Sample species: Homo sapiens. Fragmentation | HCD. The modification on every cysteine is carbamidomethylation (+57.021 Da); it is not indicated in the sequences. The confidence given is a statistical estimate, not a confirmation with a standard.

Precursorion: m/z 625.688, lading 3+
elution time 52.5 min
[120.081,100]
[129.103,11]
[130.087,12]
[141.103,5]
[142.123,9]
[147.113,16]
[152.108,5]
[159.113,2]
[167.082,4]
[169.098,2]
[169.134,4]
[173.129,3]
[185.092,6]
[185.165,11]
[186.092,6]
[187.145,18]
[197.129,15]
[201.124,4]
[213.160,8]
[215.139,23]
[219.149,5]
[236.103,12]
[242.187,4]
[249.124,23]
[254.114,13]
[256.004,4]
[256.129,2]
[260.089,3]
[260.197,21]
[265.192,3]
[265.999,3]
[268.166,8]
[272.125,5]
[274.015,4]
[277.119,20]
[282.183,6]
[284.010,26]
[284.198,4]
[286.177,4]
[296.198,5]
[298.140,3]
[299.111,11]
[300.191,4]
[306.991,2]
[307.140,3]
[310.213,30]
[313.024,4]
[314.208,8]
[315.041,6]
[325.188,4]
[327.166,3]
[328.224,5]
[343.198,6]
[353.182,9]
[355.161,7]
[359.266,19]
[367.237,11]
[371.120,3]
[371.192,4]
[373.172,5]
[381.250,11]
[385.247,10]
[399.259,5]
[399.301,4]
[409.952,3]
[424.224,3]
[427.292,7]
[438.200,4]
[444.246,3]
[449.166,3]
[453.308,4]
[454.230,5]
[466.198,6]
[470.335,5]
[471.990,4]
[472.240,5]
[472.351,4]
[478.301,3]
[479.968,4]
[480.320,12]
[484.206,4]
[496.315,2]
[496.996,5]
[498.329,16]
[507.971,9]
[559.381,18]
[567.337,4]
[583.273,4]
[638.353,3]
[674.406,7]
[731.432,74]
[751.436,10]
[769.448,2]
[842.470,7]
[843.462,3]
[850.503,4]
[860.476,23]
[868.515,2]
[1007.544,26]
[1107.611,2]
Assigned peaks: 147.113 = y1, 260.197 = y2, 359.266 = y3, 472.351 = y4, 559.381 = y5, 674.406 = y6, 731.432 = y7, 860.476 = y8, 1007.544 = y9, 215.139 = b2, 328.224 = b3, 427.292 = b4, 498.329 = b5, 769.448 = b8, 868.515 = b9, 129.103 = y1-H2O, 130.087 = y1-NH3, 242.187 = y2-H2O, 842.470 = y8-H2O, 197.129 = b2-H2O, 310.213 = b3-H2O, 480.320 = b5-H2O, 751.436 = b8-H2O, 850.503 = b9-H2O, 187.145 = a2, 399.301 = a4, 470.335 = a5, 141.103 = AP-CO internal, 167.082 = PS-H2O internal, 169.098 = AP internal, 173.129 = SI-CO internal, 185.092 = PS internal, 185.165 = LV-CO internal, 201.124 = SI internal, 213.160 = LV internal, 249.124 = FE-CO internal, 254.114 = PSS-H2O internal, 256.129 = APS internal, 260.089 = GDS internal, 268.166 = VAP internal, 272.125 = PSS internal, 277.119 = FE internal, 282.183 = SIV-H2O internal, 284.198 = LVA internal, 296.198 = TLV-H2O internal, 300.191 = SIV internal, 314.208 = TLV internal, 371.192 = PSSV internal, 373.172 = GDSI internal, 381.250 = LVAP internal, 385.247 = TLVA internal, 449.166 = FEGD internal, 120.081 = immonium F
Possible peptides: {"LTLVAPSSVFEGDSIVLK": "confident"}
Mods: none
Elemental formula: C86H143N19O27
Explained intensity: 73%
Source protein: Fc receptor-like protein 2 (FCRL2, Q96LA5)
Protein positions: 20-37
Protein's organism: Homo sapiens
Neutral mass: 1874.042 Da